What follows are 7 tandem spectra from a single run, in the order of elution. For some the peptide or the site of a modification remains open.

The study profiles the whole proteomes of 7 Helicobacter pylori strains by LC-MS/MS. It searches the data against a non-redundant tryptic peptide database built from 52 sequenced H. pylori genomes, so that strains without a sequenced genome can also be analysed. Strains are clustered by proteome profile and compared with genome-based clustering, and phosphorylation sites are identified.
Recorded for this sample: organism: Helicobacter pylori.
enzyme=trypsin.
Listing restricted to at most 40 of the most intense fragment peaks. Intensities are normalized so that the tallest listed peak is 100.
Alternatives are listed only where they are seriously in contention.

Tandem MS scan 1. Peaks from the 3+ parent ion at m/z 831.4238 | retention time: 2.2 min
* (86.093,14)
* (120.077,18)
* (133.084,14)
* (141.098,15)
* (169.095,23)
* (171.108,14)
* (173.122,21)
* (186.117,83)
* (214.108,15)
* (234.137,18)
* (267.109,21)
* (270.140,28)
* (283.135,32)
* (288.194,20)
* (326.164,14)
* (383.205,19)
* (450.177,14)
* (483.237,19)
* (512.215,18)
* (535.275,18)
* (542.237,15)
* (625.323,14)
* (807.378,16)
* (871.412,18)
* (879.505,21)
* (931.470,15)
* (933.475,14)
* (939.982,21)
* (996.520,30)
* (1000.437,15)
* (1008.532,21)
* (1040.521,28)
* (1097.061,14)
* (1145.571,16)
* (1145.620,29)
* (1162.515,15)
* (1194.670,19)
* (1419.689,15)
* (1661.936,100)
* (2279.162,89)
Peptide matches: unidentified

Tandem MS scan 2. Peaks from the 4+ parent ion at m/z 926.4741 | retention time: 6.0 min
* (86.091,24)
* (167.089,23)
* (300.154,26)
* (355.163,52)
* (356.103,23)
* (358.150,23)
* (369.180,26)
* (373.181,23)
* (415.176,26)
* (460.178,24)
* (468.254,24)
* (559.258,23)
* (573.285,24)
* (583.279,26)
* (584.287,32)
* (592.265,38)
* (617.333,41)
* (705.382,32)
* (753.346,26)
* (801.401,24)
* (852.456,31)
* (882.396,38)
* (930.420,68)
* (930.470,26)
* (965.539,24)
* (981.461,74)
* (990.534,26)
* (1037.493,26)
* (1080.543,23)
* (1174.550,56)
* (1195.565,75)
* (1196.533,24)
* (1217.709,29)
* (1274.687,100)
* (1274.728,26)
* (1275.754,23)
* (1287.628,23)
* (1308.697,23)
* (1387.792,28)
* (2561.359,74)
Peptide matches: {"IC(cam)VAEVEEIVPAGELDPDEIHLPGIYVQH(cam)IYK": "doubtful, 35%"}
Labelled peaks:
300.15  internal VAE
355.16  internal PAGE
373.18  b3
468.25  internal PAGEL
573.29  b5
583.28  internal PAGELD
617.33  y4
801.40  b7
930.42  b8
990.53  y7-NH3
1274.69  y10
1387.79  y11
2561.36  y22

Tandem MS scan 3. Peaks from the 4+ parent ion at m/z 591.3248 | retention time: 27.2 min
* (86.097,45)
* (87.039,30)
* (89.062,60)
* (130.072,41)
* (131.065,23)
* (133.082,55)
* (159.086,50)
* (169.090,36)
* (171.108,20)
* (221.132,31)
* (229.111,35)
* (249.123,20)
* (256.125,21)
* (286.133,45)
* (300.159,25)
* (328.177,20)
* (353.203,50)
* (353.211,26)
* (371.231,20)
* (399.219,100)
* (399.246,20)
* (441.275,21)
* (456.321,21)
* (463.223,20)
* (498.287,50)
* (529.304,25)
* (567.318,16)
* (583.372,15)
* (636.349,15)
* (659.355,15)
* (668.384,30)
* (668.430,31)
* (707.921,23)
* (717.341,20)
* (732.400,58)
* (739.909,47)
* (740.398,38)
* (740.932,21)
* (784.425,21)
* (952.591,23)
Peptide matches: none found

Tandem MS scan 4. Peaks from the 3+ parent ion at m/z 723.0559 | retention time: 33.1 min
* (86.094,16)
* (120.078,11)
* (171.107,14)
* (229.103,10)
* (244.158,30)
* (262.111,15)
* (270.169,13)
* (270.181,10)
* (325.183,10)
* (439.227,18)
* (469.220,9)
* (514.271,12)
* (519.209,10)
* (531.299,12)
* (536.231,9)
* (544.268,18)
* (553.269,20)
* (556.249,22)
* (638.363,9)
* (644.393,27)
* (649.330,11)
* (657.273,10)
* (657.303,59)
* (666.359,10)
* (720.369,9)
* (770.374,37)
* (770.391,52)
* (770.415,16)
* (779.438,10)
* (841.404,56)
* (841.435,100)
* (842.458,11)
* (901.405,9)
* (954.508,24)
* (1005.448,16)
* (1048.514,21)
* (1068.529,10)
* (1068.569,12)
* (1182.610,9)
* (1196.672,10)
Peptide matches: {"VAVFNLP(ox)NLNNLAITSYMR with an M+1 precursor": "tentative, 55%"}
Labelled peaks:
86.09  immonium L/I
120.08  immonium F
171.11  b2
270.18  b3
469.22  y3
514.27  b5-NH3
531.30  b5
556.25  y4
644.39  b6
657.30  y5
770.39  y6
841.44  y7
954.51  y8
1068.57  y9
1182.61  y10

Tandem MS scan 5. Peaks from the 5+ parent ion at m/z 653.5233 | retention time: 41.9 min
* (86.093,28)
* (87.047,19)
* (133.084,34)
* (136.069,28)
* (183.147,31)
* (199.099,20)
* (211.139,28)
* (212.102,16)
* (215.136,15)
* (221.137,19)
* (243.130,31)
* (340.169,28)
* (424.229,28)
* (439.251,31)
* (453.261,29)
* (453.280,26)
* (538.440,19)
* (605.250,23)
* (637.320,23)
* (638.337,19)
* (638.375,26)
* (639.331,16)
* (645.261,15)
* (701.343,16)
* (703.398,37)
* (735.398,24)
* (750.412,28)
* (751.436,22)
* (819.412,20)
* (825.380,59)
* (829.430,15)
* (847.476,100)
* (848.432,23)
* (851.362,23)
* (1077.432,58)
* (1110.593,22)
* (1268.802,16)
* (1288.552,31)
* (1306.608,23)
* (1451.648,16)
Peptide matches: {"NAPILELYPEMDGRFEDPNLTPLEVFDK with an M+1 precursor": "tentative, 40%", "NAPILELYPEMDGRFEDPN(deam)LTPLEVFDK": "doubtful, 10%", "N(deam)APILELYPEMDGRFEDPNLTPLEVFDK": "doubtful, 5%"}
Labelled peaks (first sequence):
424.23  y7 2+
439.25  internal PLEV
637.32  y5
638.34  b6
639.33  b6 isotope
701.34  internal PLEVFD
750.41  y6
751.44  b7
829.43  y7-H2O
847.48  y7

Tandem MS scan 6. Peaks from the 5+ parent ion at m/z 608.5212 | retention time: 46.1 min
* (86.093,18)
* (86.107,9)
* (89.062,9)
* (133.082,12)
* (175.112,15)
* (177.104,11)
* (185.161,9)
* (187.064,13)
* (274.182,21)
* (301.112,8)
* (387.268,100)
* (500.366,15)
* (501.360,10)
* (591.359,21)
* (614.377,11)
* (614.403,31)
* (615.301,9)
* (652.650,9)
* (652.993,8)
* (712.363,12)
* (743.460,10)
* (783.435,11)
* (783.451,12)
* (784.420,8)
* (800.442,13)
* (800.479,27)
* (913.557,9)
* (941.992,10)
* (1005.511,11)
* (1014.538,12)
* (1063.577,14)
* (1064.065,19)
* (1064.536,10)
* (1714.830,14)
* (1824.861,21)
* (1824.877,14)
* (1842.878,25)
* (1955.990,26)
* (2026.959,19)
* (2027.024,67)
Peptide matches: {"(cam)-SPLDNKPFEEYLHSQIAVIGENILVR": "leaning, 70%"}
Labelled peaks:
175.11  y1
274.18  y2
301.11  internal GEN
387.27  y3
500.37  y4
614.40  y5
652.65  b16 3+
652.99  b16 3+ isotope
712.36  b6
743.46  y6
783.44  y7-NH3
800.48  y7
913.56  y8
1005.51  b17-NH3 2+
1063.58  b18 2+
1064.07  b18 2+ isotope
1714.83  b14
1824.86  b15-H2O
1842.88  b15
1955.99  b16
2026.96  b17

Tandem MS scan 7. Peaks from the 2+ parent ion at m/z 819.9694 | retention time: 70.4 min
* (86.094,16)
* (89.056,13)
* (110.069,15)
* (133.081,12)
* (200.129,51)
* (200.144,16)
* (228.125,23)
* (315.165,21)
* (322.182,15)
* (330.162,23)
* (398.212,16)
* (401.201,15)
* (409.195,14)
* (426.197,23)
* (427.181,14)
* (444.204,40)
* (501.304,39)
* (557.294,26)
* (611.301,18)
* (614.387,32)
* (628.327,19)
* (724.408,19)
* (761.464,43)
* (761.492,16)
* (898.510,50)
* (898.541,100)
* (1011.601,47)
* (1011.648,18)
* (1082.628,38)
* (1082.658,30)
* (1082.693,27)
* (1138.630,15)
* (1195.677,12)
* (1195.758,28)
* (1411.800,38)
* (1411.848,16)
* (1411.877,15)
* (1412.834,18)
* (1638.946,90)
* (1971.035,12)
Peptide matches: {"(cam)-GLSELALHFLGGVLR": "tentative, 60%"}
Labelled peaks:
86.09  immonium L/I
110.07  immonium H
200.14  a2
228.13  b2
315.17  b3
322.18  internal ALH
330.16  internal LSE
398.21  internal LHF
401.20  internal SELA
426.20  b4-H2O
444.20  b4
501.30  y5
557.29  b5
614.39  y6
628.33  b6
761.46  y7
898.54  y8
1011.60  y9
1082.66  y10
1138.63  b10
1195.68  b11
1195.76  y11
1411.80  y13
1638.95  parent